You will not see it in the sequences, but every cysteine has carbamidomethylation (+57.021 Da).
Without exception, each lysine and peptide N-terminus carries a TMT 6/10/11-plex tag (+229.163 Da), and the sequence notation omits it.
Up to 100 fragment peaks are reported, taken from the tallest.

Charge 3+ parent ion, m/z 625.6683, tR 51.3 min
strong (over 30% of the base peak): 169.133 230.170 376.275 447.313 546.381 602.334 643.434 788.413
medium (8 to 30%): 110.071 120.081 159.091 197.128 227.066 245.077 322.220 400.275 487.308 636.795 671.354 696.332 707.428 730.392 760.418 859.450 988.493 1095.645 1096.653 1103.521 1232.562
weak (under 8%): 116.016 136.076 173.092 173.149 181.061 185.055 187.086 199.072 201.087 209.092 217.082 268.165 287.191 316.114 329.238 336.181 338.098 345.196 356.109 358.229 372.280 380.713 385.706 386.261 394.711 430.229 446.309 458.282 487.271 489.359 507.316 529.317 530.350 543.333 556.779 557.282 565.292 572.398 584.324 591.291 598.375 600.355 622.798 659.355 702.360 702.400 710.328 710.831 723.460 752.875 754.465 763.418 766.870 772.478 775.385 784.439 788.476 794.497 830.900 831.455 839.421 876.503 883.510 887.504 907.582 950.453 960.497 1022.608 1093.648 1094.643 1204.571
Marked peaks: {"y(1) +K": 376.275, "y(2) +A": 447.313, "y(3) +V": 546.381, "y(4) +P": 643.434, "y(4)^2+": 322.220, "y(5) +E": 772.478, "y(6) +D": 887.504, "b(1) +G": 287.191, "b(2) +L": 400.275, "b(3) +S": 487.308, "b(4) +D": 602.334, "b(5) +W": 788.413, "b(6) +A": 859.450, "b(7) +E": 988.493, "b(8) +D": 1103.521, "b(9) +E": 1232.562, "y(5)-H2O": 754.465, "b(4)-H2O": 584.324, "a(2)": 372.280, "a(5)": 760.418, "a(6)": 831.455, "a(7)": 960.497, "a(9)": 1204.571, "int(PV-CO)": 169.133, "int(AE-CO)": 173.092, "int(PV)": 197.128, "int(AE)": 201.087, "int(ED-CO)": 217.082, "int(ED-H2O)": 227.066, "int(ED)": 245.077, "int(PVA)": 268.165, "int(AED)": 316.114, "immonium W": 159.091, "cleaved tag": 230.170}
Call: GLSDWAEDEPVAK (0.99)
Modified residues: only the fixed ones | Elemental formula: C78[13C]8H133N17[15N]2O27 | Monoisotopic mass: 1873.9827 Da | Bond coverage: 12 of 12 | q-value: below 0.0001 | Protein match: Aldehyde dehydrogenase, dimeric NADP-preferring (Aldh3a1, P47739) | Organism: Mus musculus | Measured neutral mass: 1873.983 Da | Residues the ladder does not order: none

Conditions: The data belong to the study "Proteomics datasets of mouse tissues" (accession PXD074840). The sample was obtained from Mus musculus. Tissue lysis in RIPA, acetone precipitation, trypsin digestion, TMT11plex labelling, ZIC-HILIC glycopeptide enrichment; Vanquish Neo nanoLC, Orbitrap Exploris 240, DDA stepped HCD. Conditions of this sample: strain: C57BL/6N; sex: male and female mixed in TMT set. Enzyme: trypsin. Data were collected with HCD fragmentation on Orbitrap Exploris 240.